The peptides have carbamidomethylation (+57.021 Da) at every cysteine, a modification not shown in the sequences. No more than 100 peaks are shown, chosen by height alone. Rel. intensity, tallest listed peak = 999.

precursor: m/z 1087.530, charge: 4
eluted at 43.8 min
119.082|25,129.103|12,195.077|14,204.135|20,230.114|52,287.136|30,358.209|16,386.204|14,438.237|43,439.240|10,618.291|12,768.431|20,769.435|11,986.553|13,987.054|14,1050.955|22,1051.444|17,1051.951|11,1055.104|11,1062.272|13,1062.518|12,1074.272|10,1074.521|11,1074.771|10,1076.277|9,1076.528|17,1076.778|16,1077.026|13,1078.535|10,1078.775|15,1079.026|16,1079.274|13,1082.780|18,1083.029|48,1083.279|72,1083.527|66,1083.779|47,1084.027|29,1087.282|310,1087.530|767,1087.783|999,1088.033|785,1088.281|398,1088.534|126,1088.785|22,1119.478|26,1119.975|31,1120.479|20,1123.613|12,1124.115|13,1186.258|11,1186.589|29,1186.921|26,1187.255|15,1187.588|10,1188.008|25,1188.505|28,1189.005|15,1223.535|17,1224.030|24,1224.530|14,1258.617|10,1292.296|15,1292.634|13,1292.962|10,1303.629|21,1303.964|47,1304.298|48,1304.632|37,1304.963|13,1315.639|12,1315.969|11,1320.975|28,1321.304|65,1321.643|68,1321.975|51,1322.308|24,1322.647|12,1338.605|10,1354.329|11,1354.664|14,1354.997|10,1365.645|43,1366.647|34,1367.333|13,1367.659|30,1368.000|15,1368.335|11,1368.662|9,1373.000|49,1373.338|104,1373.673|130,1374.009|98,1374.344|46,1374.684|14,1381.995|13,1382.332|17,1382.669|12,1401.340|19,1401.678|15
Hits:
1) TQGVSTTDLVGRMLLVTKAHHSSQEMSSEYREYADSFGK isolated at M+1	90%
Theoretical neutral mass: 4345.0743 Da
Bonds covered: 11 of 38
Protein's organism: Homo sapiens
Order not shown by the fragments: T1-Q2, S5-D8, L9-K18, S22-E29, Y30-D35, S36-F37, G38-K39
Assigned peaks: 129.10 y1-H2O | 204.14 y2 | 230.11 b2 | 287.14 b3 | 358.21 a4 | 386.20 b4 | 438.24 y4 | 439.24 y4 iso1 | 618.29 y10 2+ | 986.55 b19 2+ | 987.05 b19 2+ iso1 | 1050.96 y18 2+ | 1082.78 p-H2O 4+ | 1083.03 p-NH3 4+ | 1083.28 p-NH3 4+ iso1 | 1083.53 p-NH3 4+ iso2 | 1083.78 p-NH3 4+ iso3 | 1087.28 p 4+ | 1087.53 p 4+ iso1 | 1087.78 p 4+ iso2 | 1088.03 p 4+ iso3 | 1119.48 y19 2+ | 1119.98 y19 2+ iso1 | 1120.48 y19 2+ iso2 | 1123.61 b21 2+ | 1124.12 b21 2+ iso1 | 1186.26 y31 3+ | 1186.59 y31 3+ iso1 | 1186.92 y31 3+ iso2 | 1187.26 y31 3+ iso3 | 1188.01 y20 2+ | 1188.51 y20 2+ iso1 | 1189.01 y20 2+ iso2 | 1223.54 y21 2+ | 1224.03 y21 2+ iso1 | 1224.53 y21 2+ iso2 | 1303.63 b35 3+ | 1303.96 b35 3+ iso1 | 1304.30 b35 3+ iso2 | 1304.63 b35 3+ iso3 | 1320.98 y35 3+ | 1321.30 y35 3+ iso1 | 1321.64 y35 3+ iso2 | 1321.98 y35 3+ iso3 | 1373.00 y37 3+ | 1373.34 y37 3+ iso1 | 1373.67 y37 3+ iso2 | 1374.01 y37 3+ iso3

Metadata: In terms of species, the sample is from Homo sapiens. Proteolytic enzyme: trypsin. Fragmentation mode: HCD.